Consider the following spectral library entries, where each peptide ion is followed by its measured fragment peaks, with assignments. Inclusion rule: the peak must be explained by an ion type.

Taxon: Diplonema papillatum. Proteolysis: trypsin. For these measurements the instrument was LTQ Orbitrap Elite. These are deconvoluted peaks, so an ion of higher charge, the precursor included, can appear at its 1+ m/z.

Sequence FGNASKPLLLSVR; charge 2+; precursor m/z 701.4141
1401.837 <1.00> "parent"
797.529 <0.10> "y7"
1012.663 <0.04> "y9"
319.143 <0.01> "b3"
605.308 <0.01> "b6"
925.622 <0.01> "y8"
1197.749 <0.01> "y11"
1254.772 <0.01> "y12"
390.181 <0.01> "b4"
Confidence in the match: secure